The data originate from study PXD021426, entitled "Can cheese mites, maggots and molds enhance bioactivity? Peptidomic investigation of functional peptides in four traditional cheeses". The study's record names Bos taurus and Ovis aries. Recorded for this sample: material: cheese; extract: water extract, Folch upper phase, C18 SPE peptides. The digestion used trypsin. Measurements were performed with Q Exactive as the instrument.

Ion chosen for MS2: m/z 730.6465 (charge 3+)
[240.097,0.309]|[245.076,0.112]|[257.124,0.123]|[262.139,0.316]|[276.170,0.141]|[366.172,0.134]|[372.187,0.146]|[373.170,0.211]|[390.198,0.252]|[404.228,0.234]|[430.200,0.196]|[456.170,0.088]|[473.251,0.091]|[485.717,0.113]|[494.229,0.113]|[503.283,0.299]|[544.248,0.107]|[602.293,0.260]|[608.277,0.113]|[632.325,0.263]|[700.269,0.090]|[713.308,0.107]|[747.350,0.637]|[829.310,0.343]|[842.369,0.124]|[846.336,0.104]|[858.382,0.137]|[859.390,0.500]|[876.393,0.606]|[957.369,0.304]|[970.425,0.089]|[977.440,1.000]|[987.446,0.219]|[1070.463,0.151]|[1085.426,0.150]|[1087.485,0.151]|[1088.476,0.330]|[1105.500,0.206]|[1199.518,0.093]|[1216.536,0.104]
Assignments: 262.139: y2+ +DK, 390.198: y3+ +Q, 503.283: y4+ +L, 632.325: y5+ +E, 747.350: y6+ +D, 876.393: y7+ +E, 977.440: y8+ +T, 1105.500: y9+ +Q, 276.170: b2+ +KF, 404.228: b3+ +Q, 700.269: b5+ +S(+79.97)E, 829.310: b6+ +E, 957.369: b7+ +Q, 1085.426: b8+ +Q, 372.187: y3-H2O+, 373.170: y3-NH3+, 858.382: y7-H2O+, 1087.485: y9-H2O+, 1088.476: y9-NH3+, 544.248: y9-H2O++, 608.277: y10-H2O++, 473.251: b4-H3PO4+, 602.293: b5-H3PO4+, 366.172: b6-H3PO4++, 859.390: b7-H3PO4+, 430.200: b7-H3PO4++, 987.446: b8-H3PO4+, 494.229: b8-H3PO4++, 245.076: int(ED), 257.124: int(QQ)
Sequence: KFQS(+79.97)EEQQQTEDELQDK, probability 99%
PTMs: phosphorylation on S4
Molecular formula: C87H137N24O40P
Precursor error: +0.7 ppm
Precursor neutral mass: 2188.918 Da
Order not fixed by the main ion series: K1-F2, S4-E5, D16-K17